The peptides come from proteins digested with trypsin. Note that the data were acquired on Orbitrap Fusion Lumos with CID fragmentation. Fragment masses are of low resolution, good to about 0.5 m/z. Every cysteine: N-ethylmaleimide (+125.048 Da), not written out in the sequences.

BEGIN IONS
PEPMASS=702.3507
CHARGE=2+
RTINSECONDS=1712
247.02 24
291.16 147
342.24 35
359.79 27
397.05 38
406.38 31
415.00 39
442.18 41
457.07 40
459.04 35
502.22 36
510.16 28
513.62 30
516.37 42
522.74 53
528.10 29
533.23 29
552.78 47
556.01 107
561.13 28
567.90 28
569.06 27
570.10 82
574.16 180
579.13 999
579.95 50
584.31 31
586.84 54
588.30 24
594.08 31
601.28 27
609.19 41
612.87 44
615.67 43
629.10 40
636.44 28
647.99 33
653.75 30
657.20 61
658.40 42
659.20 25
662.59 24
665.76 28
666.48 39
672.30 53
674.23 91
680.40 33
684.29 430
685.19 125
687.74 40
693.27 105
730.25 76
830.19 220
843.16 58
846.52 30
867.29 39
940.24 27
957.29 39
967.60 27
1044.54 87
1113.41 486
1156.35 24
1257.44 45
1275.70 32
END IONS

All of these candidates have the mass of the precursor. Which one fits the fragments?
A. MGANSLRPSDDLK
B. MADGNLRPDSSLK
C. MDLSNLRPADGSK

Option C: MDLSNLRPADGSK. The b and y ions that match come to 7 for A, 4 for B and 18 for C.

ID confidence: 99%
Ion assignments: y3 291.16, y6 574.16, y7 730.25, y10 1044.54, y10²⁺ 522.74, y11²⁺ 579.13, b2 247.02, b5 561.13, b6 674.23, b7 830.19, b10 1113.41, b12 1257.44, y5-H2O 459.04, y11-H2O²⁺ 570.10, b6-NH3 657.20, precursor-H2O²⁺ 693.27